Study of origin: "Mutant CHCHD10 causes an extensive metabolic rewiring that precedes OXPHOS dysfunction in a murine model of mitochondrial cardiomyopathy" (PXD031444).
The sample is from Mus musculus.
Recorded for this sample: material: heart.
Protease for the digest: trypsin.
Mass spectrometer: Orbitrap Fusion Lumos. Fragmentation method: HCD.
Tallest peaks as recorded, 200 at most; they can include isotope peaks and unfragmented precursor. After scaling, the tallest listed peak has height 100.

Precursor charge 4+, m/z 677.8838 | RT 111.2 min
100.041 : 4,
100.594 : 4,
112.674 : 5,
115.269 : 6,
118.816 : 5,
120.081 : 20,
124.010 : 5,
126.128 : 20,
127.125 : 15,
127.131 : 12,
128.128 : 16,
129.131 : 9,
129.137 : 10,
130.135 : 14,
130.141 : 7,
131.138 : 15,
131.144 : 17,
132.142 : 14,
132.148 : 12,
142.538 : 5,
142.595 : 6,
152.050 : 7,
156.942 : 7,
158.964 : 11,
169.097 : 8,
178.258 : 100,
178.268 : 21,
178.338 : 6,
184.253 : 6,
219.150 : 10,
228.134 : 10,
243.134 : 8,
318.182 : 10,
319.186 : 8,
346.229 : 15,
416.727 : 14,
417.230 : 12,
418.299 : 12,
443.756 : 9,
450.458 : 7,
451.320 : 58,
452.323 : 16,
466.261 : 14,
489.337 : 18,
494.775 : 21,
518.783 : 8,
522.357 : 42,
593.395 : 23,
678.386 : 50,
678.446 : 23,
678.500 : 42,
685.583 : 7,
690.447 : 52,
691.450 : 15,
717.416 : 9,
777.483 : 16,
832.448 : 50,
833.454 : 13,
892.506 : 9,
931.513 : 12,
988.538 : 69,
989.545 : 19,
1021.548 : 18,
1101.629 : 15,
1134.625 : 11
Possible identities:
1. (tmtpro)-LAGGNDVGIFVAGVLEDSPAAK(tmtpro), 0.99
Modified residues: a TMTpro tag on the N-terminus and a TMTpro tag on K22
Chemical formula: C109[13C]14H200N26[15N]4O37
Source protein: Tight junction protein 1 (Tjp1, P39447)
Protein positions: 437-458
Residues the ladder does not order: G3-N5, F10-V14
Explained peaks:
y1 451.32
y2 522.36
y3 593.40
y4 690.45
y5 777.48
y6 892.51
y7 1021.55
y8 1134.63
b1 418.30
b2 489.34
b5 717.42
b6 832.45
b7 931.51
b8 988.54
b9 1101.63
PA internal 169.10
VAG internal 228.13
LE internal 243.13
GIF internal 318.18
imm F 120.08
tag reporter 126.13
tag reporter 127.13
tag reporter 127.13
tag reporter 128.13
tag reporter 129.13
tag reporter 129.14
tag reporter 130.14
tag reporter 130.14
tag reporter 131.14
tag reporter 131.14
tag reporter 132.14
tag reporter 132.15
y1 iso1 452.32
y4 iso1 691.45
b6 iso1 833.45
b8 iso1 989.55